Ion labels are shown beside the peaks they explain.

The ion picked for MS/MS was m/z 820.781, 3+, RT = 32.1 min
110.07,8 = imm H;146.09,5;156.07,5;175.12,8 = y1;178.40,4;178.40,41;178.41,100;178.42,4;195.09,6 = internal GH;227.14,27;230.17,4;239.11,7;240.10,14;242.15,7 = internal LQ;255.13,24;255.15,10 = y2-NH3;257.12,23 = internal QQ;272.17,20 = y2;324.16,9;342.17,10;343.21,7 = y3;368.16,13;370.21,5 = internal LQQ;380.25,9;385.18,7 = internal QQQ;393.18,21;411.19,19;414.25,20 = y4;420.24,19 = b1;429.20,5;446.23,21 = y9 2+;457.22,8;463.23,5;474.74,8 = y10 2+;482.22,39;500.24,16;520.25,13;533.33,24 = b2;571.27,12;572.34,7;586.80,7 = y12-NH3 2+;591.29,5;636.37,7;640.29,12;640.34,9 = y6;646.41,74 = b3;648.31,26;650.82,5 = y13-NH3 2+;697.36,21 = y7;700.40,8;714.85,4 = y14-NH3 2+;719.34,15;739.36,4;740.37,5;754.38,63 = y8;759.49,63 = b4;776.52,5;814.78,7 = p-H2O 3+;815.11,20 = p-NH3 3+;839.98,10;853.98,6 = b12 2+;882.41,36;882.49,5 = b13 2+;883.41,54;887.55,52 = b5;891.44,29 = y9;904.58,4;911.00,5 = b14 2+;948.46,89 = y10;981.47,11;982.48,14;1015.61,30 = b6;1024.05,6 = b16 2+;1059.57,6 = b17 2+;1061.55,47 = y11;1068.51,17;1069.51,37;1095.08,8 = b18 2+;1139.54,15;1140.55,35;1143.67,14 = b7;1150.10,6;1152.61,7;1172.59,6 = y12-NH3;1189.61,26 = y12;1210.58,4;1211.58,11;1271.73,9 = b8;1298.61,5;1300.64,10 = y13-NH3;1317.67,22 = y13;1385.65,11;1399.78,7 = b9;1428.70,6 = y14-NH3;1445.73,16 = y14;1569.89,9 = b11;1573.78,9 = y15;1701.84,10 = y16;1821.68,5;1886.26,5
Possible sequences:
- [TMTpro]-DILLQQQQQLGHGGPEAAPR: 99%
Chemical formula: C100[13C]7H175N31[15N]2O33; Theoretical neutral mass: 2459.3206 Da; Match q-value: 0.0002; Precursor neutral mass: 2459.321 Da

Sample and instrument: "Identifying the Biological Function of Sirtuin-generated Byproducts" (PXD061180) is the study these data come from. The specimen is from Homo sapiens. The sample: strain: HCT116; material: cell lysate; extract: soluble fraction after 48-58 °C heat gradient; multiplexed treatments: water control, O-acetyl-ADP-ribose, ADP-ribose, nicotinamide, NAD, AMP (1 mM each). Proteins were digested with trypsin. Instrument = Orbitrap Fusion Lumos; fragmentation = HCD.